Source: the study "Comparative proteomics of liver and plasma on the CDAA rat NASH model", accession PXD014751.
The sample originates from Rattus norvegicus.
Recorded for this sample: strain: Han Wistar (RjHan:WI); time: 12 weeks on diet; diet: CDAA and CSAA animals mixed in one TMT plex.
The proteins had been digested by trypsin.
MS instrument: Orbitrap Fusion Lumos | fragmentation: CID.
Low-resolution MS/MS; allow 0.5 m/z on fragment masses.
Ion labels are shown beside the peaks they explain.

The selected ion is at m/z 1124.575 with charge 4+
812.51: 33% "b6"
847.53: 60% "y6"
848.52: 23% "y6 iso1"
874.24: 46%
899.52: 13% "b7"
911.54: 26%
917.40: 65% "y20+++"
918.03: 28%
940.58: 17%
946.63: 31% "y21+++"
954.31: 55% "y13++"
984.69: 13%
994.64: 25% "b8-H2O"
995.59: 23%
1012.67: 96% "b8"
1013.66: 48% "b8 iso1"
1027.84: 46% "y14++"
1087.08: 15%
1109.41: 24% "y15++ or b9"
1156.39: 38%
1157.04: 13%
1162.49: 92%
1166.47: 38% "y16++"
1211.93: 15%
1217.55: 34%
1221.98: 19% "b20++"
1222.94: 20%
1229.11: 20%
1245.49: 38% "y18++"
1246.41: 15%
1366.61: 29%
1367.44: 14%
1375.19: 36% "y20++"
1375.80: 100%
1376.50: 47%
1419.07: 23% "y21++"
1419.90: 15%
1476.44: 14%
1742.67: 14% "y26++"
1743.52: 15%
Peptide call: [TMT6plex]-QGANIVSLPEC[Carbamidomethyl]FNSPYGTNYFPEYAEK[TMT6plex]IPGESTK[TMT6plex]
Estimated probability: 0.90
Next best: -
PTMs: a TMT 6/10/11-plex tag on the N-terminus, carbamidomethylation on C11, a TMT 6/10/11-plex tag on K27 and a TMT 6/10/11-plex tag on K34 | Theoretical neutral mass: 4494.2662 Da | Matched intensity: 51% | Backbone bonds with an ion: 10 of 33 | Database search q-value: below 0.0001 | Protein match: Omega-amidase NIT2 (Nit2, Q497B0) | Protein positions: 34-67 | Taxon: Rattus norvegicus | Neutral mass: 4494.271 Da | Order not fixed by the main ion series: Q1-V6, P9-N13, P15-Y16, G17-T18, N19-Y20, P22-I28, P29-K34